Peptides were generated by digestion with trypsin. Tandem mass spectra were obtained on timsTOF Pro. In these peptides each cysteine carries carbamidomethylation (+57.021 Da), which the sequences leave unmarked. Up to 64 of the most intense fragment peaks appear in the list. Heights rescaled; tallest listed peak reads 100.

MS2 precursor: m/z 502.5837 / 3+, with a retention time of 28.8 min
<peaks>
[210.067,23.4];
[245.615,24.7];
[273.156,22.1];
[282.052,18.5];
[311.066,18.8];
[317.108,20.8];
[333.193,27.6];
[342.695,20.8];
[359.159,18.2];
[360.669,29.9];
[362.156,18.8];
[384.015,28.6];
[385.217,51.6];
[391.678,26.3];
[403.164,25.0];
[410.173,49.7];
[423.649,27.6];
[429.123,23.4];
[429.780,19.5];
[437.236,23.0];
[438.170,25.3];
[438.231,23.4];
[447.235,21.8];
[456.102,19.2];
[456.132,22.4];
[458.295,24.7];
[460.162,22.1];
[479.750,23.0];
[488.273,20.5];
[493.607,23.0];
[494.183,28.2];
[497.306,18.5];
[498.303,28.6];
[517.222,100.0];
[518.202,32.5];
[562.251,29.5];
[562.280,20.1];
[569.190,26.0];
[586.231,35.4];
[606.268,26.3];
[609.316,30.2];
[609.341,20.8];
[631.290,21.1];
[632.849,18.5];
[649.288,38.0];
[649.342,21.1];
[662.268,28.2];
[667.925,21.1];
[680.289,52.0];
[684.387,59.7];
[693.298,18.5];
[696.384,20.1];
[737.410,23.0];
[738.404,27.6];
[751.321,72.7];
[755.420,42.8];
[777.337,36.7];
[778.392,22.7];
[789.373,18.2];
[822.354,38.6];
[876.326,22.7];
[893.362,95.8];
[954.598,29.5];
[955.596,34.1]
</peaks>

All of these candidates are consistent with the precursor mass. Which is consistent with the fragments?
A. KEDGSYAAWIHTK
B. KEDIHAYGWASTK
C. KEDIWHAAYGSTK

The peptide is KEDGSYAAWIHTK (A). b and y ions matched to peaks: 9 for A, 1 for B and 0 for C.

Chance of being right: 0.99
Matched peaks:
342.695	y5 2+
385.217	y3
403.164	b8-NH3 2+
498.303	y4
517.222	b5
662.268	b6-H2O
680.289	b6
684.387	y5
737.410	y6-H2O
738.404	y6-NH3
751.321	b7
755.420	y6
822.354	b8